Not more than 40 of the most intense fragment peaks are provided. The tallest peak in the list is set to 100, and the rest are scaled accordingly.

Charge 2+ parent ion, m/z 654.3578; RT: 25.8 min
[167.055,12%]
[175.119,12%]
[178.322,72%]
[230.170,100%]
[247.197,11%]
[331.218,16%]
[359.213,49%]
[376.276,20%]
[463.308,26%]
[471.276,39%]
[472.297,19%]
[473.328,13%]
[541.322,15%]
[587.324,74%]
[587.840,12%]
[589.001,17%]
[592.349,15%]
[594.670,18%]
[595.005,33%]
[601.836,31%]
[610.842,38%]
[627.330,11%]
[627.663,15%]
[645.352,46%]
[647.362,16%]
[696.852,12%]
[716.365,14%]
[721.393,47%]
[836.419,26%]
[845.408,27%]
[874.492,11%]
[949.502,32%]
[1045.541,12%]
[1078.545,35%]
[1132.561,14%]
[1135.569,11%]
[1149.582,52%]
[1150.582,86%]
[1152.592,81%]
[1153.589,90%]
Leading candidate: [TMT6plex]-ELDEESK[TMT6plex] (0.99)
Modifications: a TMT 6/10/11-plex tag on the N-terminus and a TMT 6/10/11-plex tag on K7 | Intensity explained: 40% | Bonds covered: 6 of 6 | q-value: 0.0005 | Protein: Speckle-type POZ protein (Spop, Q3THQ1) | Residues: 75-81 | Protein's organism: Mus musculus | Observed mass: 1306.701 Da | Order not fixed by the main ion series: none
Fragment assignments: 230.170 intact tag, 587.324 b3, 359.213 b1, 721.393 y4, 645.352 p-H2O++, 949.502 y6, 845.408 b5, 836.419 y5, 463.308 y2, 376.276 y1, 472.297 b2, 331.218 a1, 592.349 y3, 716.365 b4

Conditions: Sample from Mus musculus. Digestion enzyme: trypsin. MS/MS acquired on Orbitrap Fusion Lumos.